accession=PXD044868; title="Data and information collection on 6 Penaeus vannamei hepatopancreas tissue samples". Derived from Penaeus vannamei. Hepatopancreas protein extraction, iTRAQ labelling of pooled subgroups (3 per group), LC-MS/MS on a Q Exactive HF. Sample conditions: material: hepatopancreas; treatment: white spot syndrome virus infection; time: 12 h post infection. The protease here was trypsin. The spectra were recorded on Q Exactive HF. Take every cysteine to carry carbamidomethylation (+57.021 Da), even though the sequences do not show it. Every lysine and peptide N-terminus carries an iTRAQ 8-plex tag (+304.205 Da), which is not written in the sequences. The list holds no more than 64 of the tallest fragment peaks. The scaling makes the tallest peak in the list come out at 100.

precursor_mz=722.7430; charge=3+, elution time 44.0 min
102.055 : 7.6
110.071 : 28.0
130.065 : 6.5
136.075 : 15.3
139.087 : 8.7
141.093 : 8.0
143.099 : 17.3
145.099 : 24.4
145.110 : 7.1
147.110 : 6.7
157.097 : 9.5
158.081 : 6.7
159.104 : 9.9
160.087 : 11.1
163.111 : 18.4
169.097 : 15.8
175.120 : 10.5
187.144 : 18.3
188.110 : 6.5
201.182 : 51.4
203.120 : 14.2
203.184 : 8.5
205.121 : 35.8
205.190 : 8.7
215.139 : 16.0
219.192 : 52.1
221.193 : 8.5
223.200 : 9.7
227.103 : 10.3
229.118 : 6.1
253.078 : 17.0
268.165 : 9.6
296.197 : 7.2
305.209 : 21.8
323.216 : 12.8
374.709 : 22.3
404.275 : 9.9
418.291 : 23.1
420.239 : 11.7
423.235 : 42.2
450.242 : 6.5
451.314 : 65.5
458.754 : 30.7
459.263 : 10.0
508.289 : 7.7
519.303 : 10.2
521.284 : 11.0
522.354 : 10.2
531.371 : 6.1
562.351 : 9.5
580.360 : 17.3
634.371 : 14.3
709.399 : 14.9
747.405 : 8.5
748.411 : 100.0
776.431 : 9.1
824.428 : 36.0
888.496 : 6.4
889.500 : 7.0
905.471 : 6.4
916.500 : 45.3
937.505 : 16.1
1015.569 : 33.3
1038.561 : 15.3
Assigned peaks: 748.41 is b4, 451.31 is y1, 916.50 is b6, 824.43 is y4, 1015.57 is b7, 305.21 is cleaved tag, 580.36 is y2, 937.51 is y5, 1038.56 is y6, 709.40 is y3, 634.37 is b3, 420.24 is b1, 521.28 is b2, 268.17 is internal-PAV, 562.35 is y2-H2O, 102.06 is imm(E)
First choice: DTLNPAVITLDEEK (prob. 99%)
Modifications: only the fixed ones | Chemical formula: C81[13C]14H160N22[15N]2O32 | Monoisotopic mass: 2165.2041 Da | Matched intensity: 38% | Bonds covered: 12 of 13 | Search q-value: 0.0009 | Source protein: DnaJ homolog subfamily C member 10 (C7M84_004598, A0A423TK25) | Organism: Penaeus vannamei | Precursor neutral mass: 2165.207 Da | Order not shown by the fragments: P5-A6